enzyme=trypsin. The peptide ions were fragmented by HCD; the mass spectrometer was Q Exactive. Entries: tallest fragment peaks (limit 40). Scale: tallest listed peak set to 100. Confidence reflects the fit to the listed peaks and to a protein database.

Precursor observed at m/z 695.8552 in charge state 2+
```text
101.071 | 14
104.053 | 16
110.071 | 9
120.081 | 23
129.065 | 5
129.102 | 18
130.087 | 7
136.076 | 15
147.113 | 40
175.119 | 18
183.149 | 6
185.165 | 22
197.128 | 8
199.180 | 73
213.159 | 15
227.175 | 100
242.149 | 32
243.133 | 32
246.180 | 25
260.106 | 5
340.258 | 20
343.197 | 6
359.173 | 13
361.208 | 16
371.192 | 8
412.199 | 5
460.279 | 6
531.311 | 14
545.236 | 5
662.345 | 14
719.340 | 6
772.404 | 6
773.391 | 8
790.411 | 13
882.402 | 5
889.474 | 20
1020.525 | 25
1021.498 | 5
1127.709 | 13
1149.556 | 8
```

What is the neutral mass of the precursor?
1389.696 Da, the result of (m/z minus 1.00728) times 2.

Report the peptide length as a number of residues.
Its length is 13 residues.

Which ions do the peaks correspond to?
147.113 → y1 +K
246.180 → y2 +V
361.208 → y3 +D
460.279 → y4 +V
531.311 → y5 +A
662.345 → y6 +M
790.411 → y7 +Q
889.474 → y8 +V
1020.525 → y9 +M
1149.556 → y10 +E
129.065 → b2 +GA
242.149 → b3 +L
371.192 → b4 +E
129.102 → y1-H2O
130.087 → y1-NH3
343.197 → y3-H2O
772.404 → y7-H2O
773.391 → y7-NH3
101.071 → a2
243.133 → LE internal
260.106 → QM internal
359.173 → MVQ internal
104.053 → imm. M

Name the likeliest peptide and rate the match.
GALEMVQMAVDVK, probability 99%

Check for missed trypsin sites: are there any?
Count: 0.

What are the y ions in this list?
y1, y2, y3, y4, y5, y6, y7, y8, y9 and y10.